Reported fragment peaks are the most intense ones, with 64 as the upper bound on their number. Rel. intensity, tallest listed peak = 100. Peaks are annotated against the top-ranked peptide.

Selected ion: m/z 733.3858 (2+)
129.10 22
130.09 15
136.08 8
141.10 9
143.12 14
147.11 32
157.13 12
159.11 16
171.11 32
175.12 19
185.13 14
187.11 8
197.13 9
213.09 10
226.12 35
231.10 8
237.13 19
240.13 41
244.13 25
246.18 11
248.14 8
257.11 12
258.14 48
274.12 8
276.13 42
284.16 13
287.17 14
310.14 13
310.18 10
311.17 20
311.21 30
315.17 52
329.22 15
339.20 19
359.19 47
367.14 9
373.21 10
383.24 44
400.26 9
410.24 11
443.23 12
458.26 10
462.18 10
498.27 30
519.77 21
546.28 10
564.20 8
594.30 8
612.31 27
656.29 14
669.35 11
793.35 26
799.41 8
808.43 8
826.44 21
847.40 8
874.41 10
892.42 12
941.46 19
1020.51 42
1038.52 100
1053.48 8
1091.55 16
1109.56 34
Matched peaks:
y1+ 147.11
y2+ 246.18
y3+ 383.24
y4+ 498.27
y5+ 612.31
y7+ 826.44
y8+ 941.46
y9+ 1038.52
y9++ 519.77
y10+ 1109.56
b2+ 171.11
b3+ 258.14
y1-H2O+ 129.10
y1-NH3+ 130.09
y7-H2O+ 808.43
y9-H2O+ 1020.51
y10-H2O+ 1091.55
y10-H2O++ 546.28
b3-H2O+ 240.13
b4-H2O+ 339.20
b5-H2O+ 410.24
a2+ 143.12
internal SV-CO 159.11
internal SV 187.11
internal PD 213.09
internal GSV-H2O 226.12
internal HV 237.13
internal GSV 244.13
internal GSVA 315.17
internal NN[+0.9840]H 367.14
internal PDTINN[+0.9840] 656.29
Assignment: IGSVAPDTINN[+0.9840]HVK (0.98)
Molecular formula: C63H104N18O22; Backbone bonds with an ion: 11 of 13; Order not shown by the fragments: I1-G2, T8-I9

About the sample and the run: The sample was taken from Homo sapiens. Conditions of this sample: clinical group: histologically normal; time: adult; material: CD4+ T cells; extract: basic reversed-phase peptide fractionation; method: basic reversed-phase fractionation, LTQ Orbitrap Elite; fraction: 16. The sample was digested using trypsin. The experiment used HCD for fragmentation.